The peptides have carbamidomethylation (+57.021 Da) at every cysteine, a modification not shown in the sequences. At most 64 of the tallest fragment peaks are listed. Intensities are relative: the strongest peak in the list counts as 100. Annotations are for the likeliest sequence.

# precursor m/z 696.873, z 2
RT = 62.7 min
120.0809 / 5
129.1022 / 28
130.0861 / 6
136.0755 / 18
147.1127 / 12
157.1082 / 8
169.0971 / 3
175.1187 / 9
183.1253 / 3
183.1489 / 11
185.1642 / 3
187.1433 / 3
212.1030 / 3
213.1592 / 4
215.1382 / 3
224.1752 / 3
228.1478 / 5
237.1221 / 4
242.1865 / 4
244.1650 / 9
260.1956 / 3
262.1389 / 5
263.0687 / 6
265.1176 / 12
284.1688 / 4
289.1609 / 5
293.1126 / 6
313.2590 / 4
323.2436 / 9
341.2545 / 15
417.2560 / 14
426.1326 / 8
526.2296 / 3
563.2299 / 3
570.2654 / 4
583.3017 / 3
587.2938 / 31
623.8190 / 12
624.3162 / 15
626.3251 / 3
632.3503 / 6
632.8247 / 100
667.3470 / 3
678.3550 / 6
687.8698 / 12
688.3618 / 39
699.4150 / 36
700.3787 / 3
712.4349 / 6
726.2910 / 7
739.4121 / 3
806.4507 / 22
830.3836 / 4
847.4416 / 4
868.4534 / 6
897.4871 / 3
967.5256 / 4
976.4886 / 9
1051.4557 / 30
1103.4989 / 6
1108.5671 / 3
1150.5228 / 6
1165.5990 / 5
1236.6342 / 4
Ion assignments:
* 147.1127 = y1 +K
* 417.2560 = y3 +NR
* 806.4507 = y6 +LFE
* 1165.5990 = y9 +PFD
* 583.3017 = y9^2+
* 1236.6342 = y10 +A
* 228.1478 = b2 +RA
* 587.2938 = b5 +PFD
* 700.3787 = b6 +L
* 847.4416 = b7 +F
* 976.4886 = b8 +E
* 623.8190 = b10^2+ +NR
* 129.1022 = y1-H2O
* 130.0861 = y1-NH3
* 570.2654 = b5-NH3
* 687.8698 = parent-H2O^2+
* 688.3618 = parent-NH3^2+
* 120.0809 = imm(F)
* 624.3162 = b10^2+ M+1
Top candidate: RAPFDLFENRK
Confidence: 0.99
Lower-ranked matches: none
Modified residues: none
Elemental formula: C63H97N19O17
Theoretical neutral mass: 1391.7310 Da
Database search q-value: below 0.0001
Taxon: Homo sapiens
Neutral mass: 1391.731 Da
Residues whose order the peaks leave open: P3-D5, N9-R10

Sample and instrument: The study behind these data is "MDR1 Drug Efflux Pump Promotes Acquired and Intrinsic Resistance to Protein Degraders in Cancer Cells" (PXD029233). This sample is of Homo sapiens origin. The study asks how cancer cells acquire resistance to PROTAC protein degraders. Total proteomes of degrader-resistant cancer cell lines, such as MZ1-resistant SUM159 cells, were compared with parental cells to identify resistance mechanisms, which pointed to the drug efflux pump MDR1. Experimental condition: strain: SUM159; material: cancer cells; resistance: MZ1-resistant; extract: total proteome. Peptides were generated by digestion with trypsin. Fragment ions were generated by HCD.